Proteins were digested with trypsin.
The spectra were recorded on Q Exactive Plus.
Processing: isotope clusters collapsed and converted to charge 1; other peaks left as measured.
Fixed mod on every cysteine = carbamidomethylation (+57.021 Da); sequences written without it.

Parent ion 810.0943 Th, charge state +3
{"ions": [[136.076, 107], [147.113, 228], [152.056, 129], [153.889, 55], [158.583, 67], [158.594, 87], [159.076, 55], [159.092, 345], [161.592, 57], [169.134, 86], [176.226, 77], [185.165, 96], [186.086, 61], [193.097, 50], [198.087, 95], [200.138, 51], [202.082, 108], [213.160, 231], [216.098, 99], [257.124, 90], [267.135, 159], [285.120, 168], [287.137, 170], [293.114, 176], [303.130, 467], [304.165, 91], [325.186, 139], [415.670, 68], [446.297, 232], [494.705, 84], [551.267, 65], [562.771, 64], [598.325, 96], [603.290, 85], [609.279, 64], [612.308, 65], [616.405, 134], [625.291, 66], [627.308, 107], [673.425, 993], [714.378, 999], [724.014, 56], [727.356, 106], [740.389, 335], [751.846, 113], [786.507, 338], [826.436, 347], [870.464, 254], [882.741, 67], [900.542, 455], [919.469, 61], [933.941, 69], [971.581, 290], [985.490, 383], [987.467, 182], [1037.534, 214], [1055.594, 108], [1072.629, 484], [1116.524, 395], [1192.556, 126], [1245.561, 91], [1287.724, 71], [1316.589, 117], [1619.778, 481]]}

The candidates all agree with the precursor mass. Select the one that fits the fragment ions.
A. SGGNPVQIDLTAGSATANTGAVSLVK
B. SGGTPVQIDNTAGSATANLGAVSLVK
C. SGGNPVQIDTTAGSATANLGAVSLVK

Best fit: B
Compare the matched b and y ions: 5 for A, 13 for B and 10 for C.

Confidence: confident
Interpreted peaks:
| m/z | ion |
|---|---|
| 673.43 | y7 |
| 1072.63 | y11 |
| 303.13 | b4 |
| 900.54 | y9 |
| 786.51 | y8 |
| 740.39 | b8 |
| 971.58 | y10 |
| 446.30 | y4 |
| 147.11 | y1 |
| 285.12 | b4-H2O |
| 325.19 | internal-PVQ |
| 616.41 | y6 |
| 202.08 | b3 |
| 627.31 | b7 |
| 216.10 | internal-GGT |
| 198.09 | internal-GGT-H2O |
| 1287.72 | y14 |